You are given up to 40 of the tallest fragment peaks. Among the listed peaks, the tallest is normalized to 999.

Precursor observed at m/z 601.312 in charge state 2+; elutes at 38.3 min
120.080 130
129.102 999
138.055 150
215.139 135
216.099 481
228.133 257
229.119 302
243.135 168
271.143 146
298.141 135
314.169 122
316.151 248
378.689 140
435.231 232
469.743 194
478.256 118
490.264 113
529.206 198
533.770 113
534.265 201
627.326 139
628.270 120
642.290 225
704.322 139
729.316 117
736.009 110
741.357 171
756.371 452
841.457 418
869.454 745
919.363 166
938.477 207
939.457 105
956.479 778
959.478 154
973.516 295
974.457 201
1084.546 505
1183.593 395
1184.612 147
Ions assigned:
ion	m/z
y8+	974.457
b4+	490.264
b5+ +H	627.326
b5++	314.169
b6+ +E	756.371
b6++	378.689
b7+ +I	869.454
b7++	435.231
b8+ +S	956.479
b9+ +Q	1084.546
y2-H2O+	228.133
y2-NH3+	229.119
y3-NH3+	316.151
b8-H2O+	938.477
b8-NH3+	939.457
b8-H2O++	469.743
b9-H2O++	533.770
b9-NH3++	534.265
a7+	841.457
internal EI-CO	215.139
internal SQ	216.099
internal EI	243.135
internal FDHE	529.206
F immonium	120.080
Proposed peptide: KVFDHEISQV
Chance of being right: 0.99
Modifications: none | Source protein: Receptor-type tyrosine-protein phosphatase zeta (PTPRZ1, P23471) | Taxon: Homo sapiens | Observed mass: 1200.609 Da | Residues whose order the peaks leave open: K1-V2, F3-D4

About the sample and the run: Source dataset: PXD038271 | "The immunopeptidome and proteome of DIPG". Source organism: Homo sapiens. Sample details: strain: SU-DIPG35; material: cultured cells; health: diffuse intrinsic pontine glioma; medium: tumor stem medium; extract: HLA-A2 peptide pull-down (BB7.2); method: Q Exactive Plus, nanoLC-MS/MS DDA. No digest: the peptides were measured without adding a protease.